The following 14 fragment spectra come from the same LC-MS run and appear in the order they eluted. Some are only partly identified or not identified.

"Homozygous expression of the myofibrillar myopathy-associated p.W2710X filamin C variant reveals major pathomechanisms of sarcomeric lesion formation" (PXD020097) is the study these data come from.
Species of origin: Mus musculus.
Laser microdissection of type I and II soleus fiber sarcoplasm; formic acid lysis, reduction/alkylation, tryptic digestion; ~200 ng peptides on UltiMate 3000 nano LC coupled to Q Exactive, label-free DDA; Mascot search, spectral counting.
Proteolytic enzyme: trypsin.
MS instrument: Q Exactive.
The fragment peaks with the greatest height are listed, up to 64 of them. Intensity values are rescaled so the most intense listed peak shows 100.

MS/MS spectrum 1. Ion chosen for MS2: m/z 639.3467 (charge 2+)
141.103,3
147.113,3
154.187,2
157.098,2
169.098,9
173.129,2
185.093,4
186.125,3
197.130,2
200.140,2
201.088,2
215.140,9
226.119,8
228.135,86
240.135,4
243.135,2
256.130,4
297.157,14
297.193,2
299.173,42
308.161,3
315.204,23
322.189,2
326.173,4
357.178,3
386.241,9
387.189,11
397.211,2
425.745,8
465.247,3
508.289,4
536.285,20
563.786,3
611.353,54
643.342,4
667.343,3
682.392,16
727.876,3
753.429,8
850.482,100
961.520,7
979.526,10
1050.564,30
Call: AK[Formyl]AEPAAPQAPAK
Conf.: strong, 90%
Also possible: -
Residues whose order the peaks leave open: A1-K2, P8-Q9, P11-A12
Interpreted peaks:
141.103,3 <int PA-CO>
147.113,3 <y1>
154.187,2 <?>
157.098,2 <?>
169.098,9 <int PA>
173.129,2 <?>
185.093,4 <?>
186.125,3 <?>
197.130,2 <?>
200.140,2 <a2>
201.088,2 <int AE>
215.140,9 <?>
226.119,8 <int PQ>
228.135,86 <b2>
240.135,4 <int PAA>
243.135,2 <?>
256.130,4 <?>
297.157,14 <int APQ>
297.193,2 <y3-H2O>
299.173,42 <b3>
308.161,3 <?>
315.204,23 <y3>
322.189,2 <?>
326.173,4 <?>
357.178,3 <int K[Formyl]AE>
386.241,9 <y4>
387.189,11 <?>
397.211,2 <?>
425.745,8 <y9++>
465.247,3 <int PAAPQ>
508.289,4 <?>
536.285,20 <int PAAPQA>
563.786,3 <?>
611.353,54 <y6>
643.342,4 <?>
667.343,3 <b7>
682.392,16 <y7>
727.876,3 <?>
753.429,8 <y8>
850.482,100 <y9>
961.520,7 <y10-H2O>
979.526,10 <y10>
1050.564,30 <y11>

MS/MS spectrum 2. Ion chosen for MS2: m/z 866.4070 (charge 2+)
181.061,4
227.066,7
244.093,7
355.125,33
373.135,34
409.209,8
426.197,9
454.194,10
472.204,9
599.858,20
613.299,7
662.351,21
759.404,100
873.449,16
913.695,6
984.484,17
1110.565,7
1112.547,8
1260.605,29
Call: EDQVMQQNPPK[Formyl]FDK
Conf.: weak, 40%
Also possible: another sequence or form [weak, 60%]
Interpreted peaks:
181.061,4 <?>
227.066,7 <b2-H2O>
244.093,7 <int DQ>
355.125,33 <b3-H2O>
373.135,34 <b3>
409.209,8 <y3>
426.197,9 <?>
454.194,10 <b4-H2O>
472.204,9 <b4>
599.858,20 <?>
613.299,7 <int PPK[Formyl]FD>
662.351,21 <y5>
759.404,100 <y6>
873.449,16 <y7>
913.695,6 <?>
984.484,17 <y8-NH3>
1110.565,7 <?>
1112.547,8 <y9-NH3>
1260.605,29 <y10>

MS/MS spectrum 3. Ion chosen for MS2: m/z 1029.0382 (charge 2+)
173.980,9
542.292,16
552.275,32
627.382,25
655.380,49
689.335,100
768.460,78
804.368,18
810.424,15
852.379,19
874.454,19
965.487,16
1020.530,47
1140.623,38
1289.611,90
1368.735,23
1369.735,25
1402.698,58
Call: KGAEK[Formyl]LLGSLDIDHNQYK
Conf.: moderate, 70%
Also possible: [Formyl]-KGAEKLLGSLDIDHNQYK [very weak, 15%]; another sequence or form [very weak, 15%]
The site of the modification is ambiguous.
Interpreted peaks, assuming the first:
173.980,9 <?>
542.292,16 <b5>
552.275,32 <y4>
627.382,25 <a6>
655.380,49 <b6>
689.335,100 <y5>
768.460,78 <b7>
804.368,18 <y6>
810.424,15 <b15++>
852.379,19 <?>
874.454,19 <b16++>
965.487,16 <?>
1020.530,47 <prec-NH3++>
1140.623,38 <b11>
1289.611,90 <y11>
1368.735,23 <b13>
1369.735,25 <b13 13C>
1402.698,58 <y12>

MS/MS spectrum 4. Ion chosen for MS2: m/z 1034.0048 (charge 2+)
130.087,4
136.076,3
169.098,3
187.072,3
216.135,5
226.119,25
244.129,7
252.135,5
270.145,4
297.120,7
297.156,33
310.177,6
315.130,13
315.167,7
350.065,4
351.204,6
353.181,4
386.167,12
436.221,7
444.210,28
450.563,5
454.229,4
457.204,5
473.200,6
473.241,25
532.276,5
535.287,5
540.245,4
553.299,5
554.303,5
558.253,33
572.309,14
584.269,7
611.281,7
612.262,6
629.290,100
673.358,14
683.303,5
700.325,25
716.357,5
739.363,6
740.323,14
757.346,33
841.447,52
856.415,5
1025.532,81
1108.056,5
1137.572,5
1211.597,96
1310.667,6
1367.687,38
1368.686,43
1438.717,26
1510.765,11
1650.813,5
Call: [Carbamidomethyl]-VSAENAAGVGEPSPATVYYK
Conf.: weak, 60%
Also possible: another sequence or form [weak, 40%]
Interpreted peaks:
130.087,4 <y1-NH3>
136.076,3 <Imm-Y>
169.098,3 <int PA>
187.072,3 <int GE>
216.135,5 <a2>
226.119,25 <b2-H2O>
244.129,7 <b2>
252.135,5 <int PAT-H2O>
270.145,4 <int PAT>
297.120,7 <int AEN-H2O>
297.156,33 <b3-H2O>
310.177,6 <y2>
315.130,13 <int AEN>
315.167,7 <b3>
350.065,4 <?>
351.204,6 <?>
353.181,4 <int PSPA>
386.167,12 <int AENA>
436.221,7 <?>
444.210,28 <b4>
450.563,5 <?>
454.229,4 <int PSPAT>
457.204,5 <?>
473.200,6 <?>
473.241,25 <y3>
532.276,5 <int PATVY>
535.287,5 <?>
540.245,4 <b5-H2O>
553.299,5 <int PSPATV>
554.303,5 <?>
558.253,33 <b5>
572.309,14 <y4>
584.269,7 <?>
611.281,7 <b6-H2O>
612.262,6 <b6-NH3>
629.290,100 <b6>
673.358,14 <y5>
683.303,5 <b7-NH3>
700.325,25 <b7>
716.357,5 <?>
739.363,6 <?>
740.323,14 <b8-NH3>
757.346,33 <b8>
841.447,52 <y7>
856.415,5 <b9>
1025.532,81 <y9>
1108.056,5 <?>
1137.572,5 <?>
1211.597,96 <y11>
1310.667,6 <y12>
1367.687,38 <y13>
1368.686,43 <y13 13C>
1438.717,26 <y14>
1510.765,11 <?>
1650.813,5 <?>

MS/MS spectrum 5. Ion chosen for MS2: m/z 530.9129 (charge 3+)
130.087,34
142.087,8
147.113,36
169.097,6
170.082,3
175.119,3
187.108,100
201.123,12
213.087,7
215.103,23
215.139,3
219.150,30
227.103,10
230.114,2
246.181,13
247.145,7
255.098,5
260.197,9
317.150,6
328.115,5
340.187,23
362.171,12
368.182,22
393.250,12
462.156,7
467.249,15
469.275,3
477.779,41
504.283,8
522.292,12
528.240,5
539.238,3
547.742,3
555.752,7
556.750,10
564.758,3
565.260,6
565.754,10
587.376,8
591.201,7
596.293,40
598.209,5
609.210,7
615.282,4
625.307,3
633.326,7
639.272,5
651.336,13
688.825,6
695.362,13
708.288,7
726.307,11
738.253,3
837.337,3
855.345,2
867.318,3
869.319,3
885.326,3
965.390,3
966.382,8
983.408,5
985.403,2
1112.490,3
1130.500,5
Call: DVFVPDDKEEFVK + an aluminium ion in place of three protons (+23.958 Da) (site open)
Conf.: strong, 90%
Also possible: -
Interpreted peaks:
130.087,34 <y1-NH3>
142.087,8 <?>
147.113,36 <y1>
169.097,6 <?>
170.082,3 <?>
175.119,3 <?>
187.108,100 <a2>
201.123,12 <?>
213.087,7 <?>
215.103,23 <b2>
215.139,3 <?>
219.150,30 <int VF-CO>
227.103,10 <?>
230.114,2 <?>
246.181,13 <y2>
247.145,7 <int VF>
255.098,5 <?>
260.197,9 <?>
317.150,6 <?>
328.115,5 <?>
340.187,23 <?>
362.171,12 <b3>
368.182,22 <?>
393.250,12 <y3>
462.156,7 <?>
467.249,15 <?>
469.275,3 <?>
477.779,41 <?>
504.283,8 <y4-H2O>
522.292,12 <y4>
528.240,5 <?>
539.238,3 <?>
547.742,3 <?>
555.752,7 <?>
556.750,10 <y9-H2O++>
564.758,3 <?>
565.260,6 <?>
565.754,10 <y9++>
587.376,8 <?>
591.201,7 <?>
596.293,40 <?>
598.209,5 <?>
609.210,7 <int PD[Cation:Al]DKE>
615.282,4 <y10++>
625.307,3 <?>
633.326,7 <y5-H2O>
639.272,5 <?>
651.336,13 <y5>
688.825,6 <y11++>
695.362,13 <?>
708.288,7 <?>
726.307,11 <?>
738.253,3 <int PD[Cation:Al]DKEE>
837.337,3 <?>
855.345,2 <?>
867.318,3 <?>
869.319,3 <?>
885.326,3 <?>
965.390,3 <?>
966.382,8 <?>
983.408,5 <?>
985.403,2 <?>
1112.490,3 <y9-H2O>
1130.500,5 <y9>

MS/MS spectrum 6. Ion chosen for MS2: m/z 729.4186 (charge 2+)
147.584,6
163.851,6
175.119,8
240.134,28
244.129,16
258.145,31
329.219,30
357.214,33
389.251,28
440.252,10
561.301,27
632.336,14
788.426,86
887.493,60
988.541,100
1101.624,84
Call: LSGVLTVK[Formyl]AGDTIR
Conf.: strong, 90%
Also possible: -
Residues whose order the peaks leave open: L1-G3, G10-D11, T12-I13
Interpreted peaks:
147.584,6 <?>
163.851,6 <?>
175.119,8 <y1>
240.134,28 <b3-H2O>
244.129,16 <int SGV>
258.145,31 <b3>
329.219,30 <a4>
357.214,33 <b4>
389.251,28 <y3>
440.252,10 <?>
561.301,27 <y5>
632.336,14 <y6>
788.426,86 <y7>
887.493,60 <y8>
988.541,100 <y9>
1101.624,84 <y10>

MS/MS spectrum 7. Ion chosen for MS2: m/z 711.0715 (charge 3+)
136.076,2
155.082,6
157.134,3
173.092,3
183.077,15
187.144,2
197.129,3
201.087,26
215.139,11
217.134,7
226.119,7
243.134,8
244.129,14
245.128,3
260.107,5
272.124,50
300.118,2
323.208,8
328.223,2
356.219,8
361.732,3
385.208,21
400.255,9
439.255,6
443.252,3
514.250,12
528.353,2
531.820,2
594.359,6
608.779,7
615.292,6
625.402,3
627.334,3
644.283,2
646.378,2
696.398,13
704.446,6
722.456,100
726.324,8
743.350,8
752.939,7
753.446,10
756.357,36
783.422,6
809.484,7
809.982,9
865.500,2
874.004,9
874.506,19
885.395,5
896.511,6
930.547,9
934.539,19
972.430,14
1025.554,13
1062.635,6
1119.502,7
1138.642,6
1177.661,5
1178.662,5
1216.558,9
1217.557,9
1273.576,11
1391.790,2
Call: [Formyl]-TAAIEIITLDKPDPPKGPVK
Conf.: strong, 85%
Also possible: another sequence or form [very weak, 15%]
Residues whose order the peaks leave open: T1-A2, T8-L9, P12-D13, G17-K20
Interpreted peaks:
136.076,2 <?>
155.082,6 <int GP>
157.134,3 <?>
173.092,3 <a2>
183.077,15 <b2-H2O>
187.144,2 <int IT-CO>
197.129,3 <int PV>
201.087,26 <b2>
215.139,11 <int IT>
217.134,7 <?>
226.119,7 <?>
243.134,8 <int IE>
244.129,14 <a3>
245.128,3 <?>
260.107,5 <?>
272.124,50 <b3>
300.118,2 <?>
323.208,8 <int PPK>
328.223,2 <int IIT>
356.219,8 <int IEI>
361.732,3 <y7++>
385.208,21 <b4>
400.255,9 <y4>
439.255,6 <?>
443.252,3 <int ITLD>
514.250,12 <b5>
528.353,2 <y5>
531.820,2 <y10++>
594.359,6 <?>
608.779,7 <?>
615.292,6 <?>
625.402,3 <y6>
627.334,3 <b6>
644.283,2 <?>
646.378,2 <?>
696.398,13 <y13++>
704.446,6 <?>
722.456,100 <y7>
726.324,8 <?>
743.350,8 <?>
752.939,7 <y14++>
753.446,10 <y14++ 13C>
756.357,36 <?>
783.422,6 <?>
809.484,7 <y15++>
809.982,9 <y15++ 13C>
865.500,2 <?>
874.004,9 <y16++>
874.506,19 <?>
885.395,5 <?>
896.511,6 <?>
930.547,9 <y17++>
934.539,19 <y9>
972.430,14 <?>
1025.554,13 <?>
1062.635,6 <y10>
1119.502,7 <?>
1138.642,6 <?>
1177.661,5 <y11>
1178.662,5 <y11 13C>
1216.558,9 <?>
1217.557,9 <?>
1273.576,11 <?>
1391.790,2 <y13>

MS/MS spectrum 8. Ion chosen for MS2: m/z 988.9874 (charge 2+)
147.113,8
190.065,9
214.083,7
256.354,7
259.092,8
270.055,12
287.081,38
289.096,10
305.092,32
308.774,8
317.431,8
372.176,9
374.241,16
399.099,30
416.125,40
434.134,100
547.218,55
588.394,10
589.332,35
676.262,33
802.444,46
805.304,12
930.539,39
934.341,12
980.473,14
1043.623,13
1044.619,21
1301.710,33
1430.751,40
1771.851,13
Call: [Carbamidomethyl]-C[Carbamidomethyl]SELEEELKNVTNNLK
Conf.: moderate, 75%
Also possible: another sequence or form [very weak, 25%]
Interpreted peaks:
147.113,8 <y1>
190.065,9 <a1>
214.083,7 <?>
256.354,7 <?>
259.092,8 <int EE>
270.055,12 <?>
287.081,38 <b2-H2O>
289.096,10 <?>
305.092,32 <b2>
308.774,8 <?>
317.431,8 <?>
372.176,9 <int ELE>
374.241,16 <y3>
399.099,30 <?>
416.125,40 <b3-H2O>
434.134,100 <b3>
547.218,55 <b4>
588.394,10 <?>
589.332,35 <y5>
676.262,33 <b5>
802.444,46 <y7>
805.304,12 <b6>
930.539,39 <y8>
934.341,12 <b7>
980.473,14 <prec-NH3++>
1043.623,13 <y9>
1044.619,21 <?>
1301.710,33 <y11>
1430.751,40 <y12>
1771.851,13 <?>

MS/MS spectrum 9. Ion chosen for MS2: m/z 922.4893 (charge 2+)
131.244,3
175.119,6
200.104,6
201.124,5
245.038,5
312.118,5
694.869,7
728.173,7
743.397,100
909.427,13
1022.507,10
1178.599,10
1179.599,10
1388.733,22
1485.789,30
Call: VTGTPPIK[Formyl]ITWFANDR
Conf.: weak, 40%
Also possible: another sequence or form [weak, 60%]
Interpreted peaks:
131.244,3 <?>
175.119,6 <y1>
200.104,6 <?>
201.124,5 <b2>
245.038,5 <?>
312.118,5 <?>
694.869,7 <y11++>
728.173,7 <?>
743.397,100 <y12++>
909.427,13 <y7>
1022.507,10 <y8>
1178.599,10 <y9>
1179.599,10 <y9 13C>
1388.733,22 <y11>
1485.789,30 <y12>

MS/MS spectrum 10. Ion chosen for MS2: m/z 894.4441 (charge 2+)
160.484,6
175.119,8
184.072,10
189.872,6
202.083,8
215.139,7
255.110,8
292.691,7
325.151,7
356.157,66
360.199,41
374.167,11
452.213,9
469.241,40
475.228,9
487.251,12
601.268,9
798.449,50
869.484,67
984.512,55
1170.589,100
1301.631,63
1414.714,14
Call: [Carbamidomethyl]-GSATLMWDAPLLDGGAR
Conf.: moderate, 70%
Also possible: another sequence or form [very weak, 30%]
Interpreted peaks:
160.484,6 <?>
175.119,8 <y1>
184.072,10 <b2-H2O>
189.872,6 <?>
202.083,8 <b2>
215.139,7 <int TL>
255.110,8 <b3-H2O>
292.691,7 <?>
325.151,7 <?>
356.157,66 <b4-H2O>
360.199,41 <y4>
374.167,11 <b4>
452.213,9 <?>
469.241,40 <b5-H2O>
475.228,9 <y5>
487.251,12 <b5>
601.268,9 <?>
798.449,50 <y8>
869.484,67 <y9>
984.512,55 <y10>
1170.589,100 <y11>
1301.631,63 <y12>
1414.714,14 <y13>

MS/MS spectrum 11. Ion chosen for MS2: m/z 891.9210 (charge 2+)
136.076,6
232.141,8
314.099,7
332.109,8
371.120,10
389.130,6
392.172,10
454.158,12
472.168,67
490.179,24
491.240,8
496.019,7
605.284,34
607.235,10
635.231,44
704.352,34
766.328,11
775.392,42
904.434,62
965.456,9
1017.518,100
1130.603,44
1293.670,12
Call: [Formyl]-SDTGTYIIEAVNVC[Carbamidomethyl]GR
Conf.: strong, 85%
Also possible: another sequence or form [very weak, 15%]
Residues whose order the peaks leave open: S1-T3, G15-R16
Interpreted peaks:
136.076,6 <Imm-Y>
232.141,8 <y2>
314.099,7 <b3-H2O>
332.109,8 <b3>
371.120,10 <b4-H2O>
389.130,6 <b4>
392.172,10 <y3>
454.158,12 <?>
472.168,67 <b5-H2O>
490.179,24 <b5>
491.240,8 <y4>
496.019,7 <?>
605.284,34 <y5>
607.235,10 <?>
635.231,44 <b6-H2O>
704.352,34 <y6>
766.328,11 <b7>
775.392,42 <y7>
904.434,62 <y8>
965.456,9 <?>
1017.518,100 <y9>
1130.603,44 <y10>
1293.670,12 <y11>

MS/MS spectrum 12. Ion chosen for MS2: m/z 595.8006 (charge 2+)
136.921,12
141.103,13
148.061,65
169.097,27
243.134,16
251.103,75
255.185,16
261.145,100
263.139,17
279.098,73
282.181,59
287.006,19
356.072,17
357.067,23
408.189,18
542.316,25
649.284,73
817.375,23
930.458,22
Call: N[Deamidated]YLEQPAILE
Conf.: very strong, 98%
Also possible: -
Residues whose order the peaks leave open: N1-Y2, L3-Q5, P6-A7
Interpreted peaks:
136.921,12 <?>
141.103,13 <int PA-CO>
148.061,65 <y1>
169.097,27 <int PA>
243.134,16 <y2-H2O>
251.103,75 <a2>
255.185,16 <?>
261.145,100 <y2>
263.139,17 <?>
279.098,73 <b2>
282.181,59 <int PAI>
287.006,19 <?>
356.072,17 <?>
357.067,23 <?>
408.189,18 <?>
542.316,25 <y5>
649.284,73 <b5>
817.375,23 <b7>
930.458,22 <b8>

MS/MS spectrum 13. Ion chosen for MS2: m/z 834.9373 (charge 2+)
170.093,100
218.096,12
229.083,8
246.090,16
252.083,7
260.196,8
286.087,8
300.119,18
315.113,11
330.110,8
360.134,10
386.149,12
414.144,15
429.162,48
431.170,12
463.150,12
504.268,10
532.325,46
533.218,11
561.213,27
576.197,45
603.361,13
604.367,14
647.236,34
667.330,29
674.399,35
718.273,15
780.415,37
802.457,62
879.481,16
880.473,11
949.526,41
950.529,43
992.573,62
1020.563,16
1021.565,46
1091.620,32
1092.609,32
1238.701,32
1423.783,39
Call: GM[Carbamidomethyl]GGAFVLVLYDEIK
Conf.: weak, 55%
Also possible: [Carbamidomethyl]-GMGGAFVLVLYDEIK [very weak, 5%]; another sequence or form [weak, 40%]
The site of the modification is ambiguous.
Interpreted peaks, assuming the first:
170.093,100 <?>
218.096,12 <a2>
229.083,8 <?>
246.090,16 <b2>
252.083,7 <?>
260.196,8 <y2>
286.087,8 <?>
300.119,18 <?>
315.113,11 <?>
330.110,8 <?>
360.134,10 <b4>
386.149,12 <?>
414.144,15 <?>
429.162,48 <?>
431.170,12 <b5>
463.150,12 <?>
504.268,10 <y4>
532.325,46 <?>
533.218,11 <?>
561.213,27 <?>
576.197,45 <?>
603.361,13 <?>
604.367,14 <?>
647.236,34 <?>
667.330,29 <y5>
674.399,35 <?>
718.273,15 <?>
780.415,37 <y6>
802.457,62 <?>
879.481,16 <y7>
880.473,11 <?>
949.526,41 <?>
950.529,43 <?>
992.573,62 <y8>
1020.563,16 <?>
1021.565,46 <?>
1091.620,32 <?>
1092.609,32 <?>
1238.701,32 <y10>
1423.783,39 <y13>

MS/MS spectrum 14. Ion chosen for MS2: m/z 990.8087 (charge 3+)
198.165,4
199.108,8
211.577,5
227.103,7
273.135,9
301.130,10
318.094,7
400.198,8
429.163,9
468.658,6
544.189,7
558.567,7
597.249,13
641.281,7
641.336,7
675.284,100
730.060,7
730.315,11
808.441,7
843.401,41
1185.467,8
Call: [Carbamidomethyl]-GWVSENIPVVITTEPTEDATVPESDDL
Conf.: weak, 40%
Also possible: another sequence or form [weak, 60%]
Interpreted peaks:
198.165,4 <?>
199.108,8 <int PT>
211.577,5 <?>
227.103,7 <int EP>
273.135,9 <a2>
301.130,10 <b2>
318.094,7 <int SDD>
400.198,8 <b3>
429.163,9 <int PESD>
468.658,6 <?>
544.189,7 <int PESDD>
558.567,7 <?>
597.249,13 <?>
641.281,7 <?>
641.336,7 <?>
675.284,100 <y6>
730.060,7 <?>
730.315,11 <b6>
808.441,7 <?>
843.401,41 <b7>
1185.467,8 <?>